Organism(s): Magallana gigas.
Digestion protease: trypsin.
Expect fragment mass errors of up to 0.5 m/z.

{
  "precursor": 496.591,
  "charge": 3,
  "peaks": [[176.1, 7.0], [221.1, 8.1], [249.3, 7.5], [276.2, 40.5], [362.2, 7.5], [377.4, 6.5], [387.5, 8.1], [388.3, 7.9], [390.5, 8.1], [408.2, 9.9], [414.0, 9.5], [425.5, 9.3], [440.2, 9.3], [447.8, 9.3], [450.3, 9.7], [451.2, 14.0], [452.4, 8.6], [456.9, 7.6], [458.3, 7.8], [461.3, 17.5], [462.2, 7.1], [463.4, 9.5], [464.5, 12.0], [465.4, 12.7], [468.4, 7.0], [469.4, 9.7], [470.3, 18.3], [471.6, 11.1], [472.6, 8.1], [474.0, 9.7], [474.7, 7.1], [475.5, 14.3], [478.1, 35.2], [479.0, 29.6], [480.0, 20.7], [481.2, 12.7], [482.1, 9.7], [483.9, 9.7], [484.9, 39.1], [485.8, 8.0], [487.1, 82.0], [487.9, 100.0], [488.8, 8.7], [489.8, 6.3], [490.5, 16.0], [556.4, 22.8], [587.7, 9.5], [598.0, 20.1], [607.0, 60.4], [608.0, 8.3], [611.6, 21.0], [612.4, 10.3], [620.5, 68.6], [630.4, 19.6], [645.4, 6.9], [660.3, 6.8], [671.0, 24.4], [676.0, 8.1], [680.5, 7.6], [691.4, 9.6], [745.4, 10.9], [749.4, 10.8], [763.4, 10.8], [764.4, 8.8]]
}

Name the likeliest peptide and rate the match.
FTQLVHGADKDTR
Estimated confidence: 90%

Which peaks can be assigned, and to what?
y(2) = 276.2 | y(8)²⁺ = 450.3 | y(10)²⁺ = 556.4 | y(11)²⁺ = 620.5 | y(12)²⁺ = 671.0 | b(3) = 377.4 | b(11)²⁺ = 607.0 | a(2) = 221.1

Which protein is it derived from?
DnaJ homolog subfamily C member 10 (A0A8W8L9F9), residues 562 to 574; the same sequence is also encoded elsewhere (other genes: 1).

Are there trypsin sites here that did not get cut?
Yes, 1: after K10.

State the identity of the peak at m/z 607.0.
For m/z 607.0, the assignment is b(11)²⁺: the first 11 residues (FTQLVHGADKD), charge 2+.